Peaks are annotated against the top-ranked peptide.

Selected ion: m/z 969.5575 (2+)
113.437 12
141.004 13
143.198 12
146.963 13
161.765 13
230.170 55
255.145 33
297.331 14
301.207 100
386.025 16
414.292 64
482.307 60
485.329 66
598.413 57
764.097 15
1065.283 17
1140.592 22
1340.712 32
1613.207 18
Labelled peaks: 482.307: y4 | 1140.592: y11 | 1340.712: y13 +TV | 301.207: b1 +[TMT6plex]-A | 414.292: b2 +L | 485.329: b3 +A | 598.413: b4 +L | 255.145: y2-NH3 | 230.170: cleaved tag
Hits:
1. [TMT6plex]-ALALTVVC[Carbamidomethyl]AAGAEPLPR [0.90]
Precursor error: +1.7 ppm | Share of listed intensity explained: 77% | Protein: Wee1-like protein kinase (WEE1, P30291) | Protein's organism: Homo sapiens | Peptide ends: one end was not made by the enzyme | Residues whose order the peaks leave open: T5-V6, V7-E13, P14-R17

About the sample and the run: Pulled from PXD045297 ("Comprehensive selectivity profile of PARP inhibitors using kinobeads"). Derived from Homo sapiens. Experimental condition: material: lysate mix of HEK293, K-562, HepG2 cells and placenta; method: kinobeads pull-down, TMT labelled. The sample was digested using trypsin.